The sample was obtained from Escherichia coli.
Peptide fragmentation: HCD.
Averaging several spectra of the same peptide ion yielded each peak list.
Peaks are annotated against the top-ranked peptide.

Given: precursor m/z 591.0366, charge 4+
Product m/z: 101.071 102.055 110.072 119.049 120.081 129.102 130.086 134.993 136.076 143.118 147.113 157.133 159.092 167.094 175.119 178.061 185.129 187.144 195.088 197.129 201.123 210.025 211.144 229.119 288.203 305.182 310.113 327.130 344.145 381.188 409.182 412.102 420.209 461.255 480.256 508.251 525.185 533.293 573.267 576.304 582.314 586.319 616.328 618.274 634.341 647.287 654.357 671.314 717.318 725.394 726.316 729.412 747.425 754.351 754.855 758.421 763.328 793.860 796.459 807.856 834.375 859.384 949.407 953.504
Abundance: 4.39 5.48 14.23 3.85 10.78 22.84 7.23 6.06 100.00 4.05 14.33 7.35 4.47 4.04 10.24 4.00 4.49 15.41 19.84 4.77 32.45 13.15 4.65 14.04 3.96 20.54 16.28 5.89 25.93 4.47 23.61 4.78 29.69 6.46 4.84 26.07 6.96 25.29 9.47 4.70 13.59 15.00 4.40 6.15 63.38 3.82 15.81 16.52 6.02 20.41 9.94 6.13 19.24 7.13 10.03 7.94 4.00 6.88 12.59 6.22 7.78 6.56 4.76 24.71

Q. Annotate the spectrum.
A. {"147.113": "y1+", "305.182": "y3+", "420.209": "y4+", "533.293": "y5+", "634.341": "y6+", "747.425": "y7+", "195.088": "b2+", "310.113": "b3+", "409.182": "b4+", "508.251": "b5+", "671.314": "b6+", "834.375": "b7+", "949.407": "b8+", "647.287": "b11++", "807.856": "b14++", "129.102": "y1-H2O+", "130.086": "y1-NH3+", "616.328": "y6-H2O+", "729.412": "y7-H2O+", "717.318": "b13-H2O++", "167.094": "a2+", "381.188": "a4+", "480.256": "a5+", "201.123": "ID-CO internal", "229.119": "ID internal", "327.130": "YY internal", "110.072": "H immonium", "136.076": "Y immonium"}

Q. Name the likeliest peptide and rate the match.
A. GHDVVYYDKTDTGYLTIDGTK (99%)

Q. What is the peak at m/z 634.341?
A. mz=634.341; ion=y6+; description=the last 6 residues (TIDGTK), charge 1+